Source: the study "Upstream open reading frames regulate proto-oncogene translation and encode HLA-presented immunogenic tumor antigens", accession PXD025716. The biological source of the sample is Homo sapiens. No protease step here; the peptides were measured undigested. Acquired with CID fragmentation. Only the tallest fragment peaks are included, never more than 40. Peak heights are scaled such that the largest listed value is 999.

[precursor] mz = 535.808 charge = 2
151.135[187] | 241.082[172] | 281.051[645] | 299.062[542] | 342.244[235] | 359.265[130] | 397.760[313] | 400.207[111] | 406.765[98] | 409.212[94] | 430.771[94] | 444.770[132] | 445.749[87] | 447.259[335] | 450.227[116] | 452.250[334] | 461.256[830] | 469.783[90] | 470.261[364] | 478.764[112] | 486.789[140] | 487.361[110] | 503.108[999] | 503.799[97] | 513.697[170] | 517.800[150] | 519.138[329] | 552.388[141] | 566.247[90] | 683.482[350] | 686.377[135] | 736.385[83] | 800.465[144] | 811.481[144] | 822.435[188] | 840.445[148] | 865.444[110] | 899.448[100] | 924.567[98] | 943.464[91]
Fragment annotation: 359.265 -> y3 | 487.361 -> y4 | 683.482 -> y6 | 342.244 -> y6++ | 406.765 -> y7++ | 840.445 -> b7 | 470.261 -> b8++ | 397.760 -> y7-H2O++ | 241.082 -> b2-H2O | 566.247 -> b5-H2O | 822.435 -> b7-H2O | 461.256 -> b8-H2O++ | 552.388 -> int PVKKV
Match: EEEPVKKVL
Estimated probability: 99%
Formula: C48H83N11O16; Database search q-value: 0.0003; Protein match: Heterogeneous nuclear ribonucleoprotein A/B (HNRNPAB, Q99729)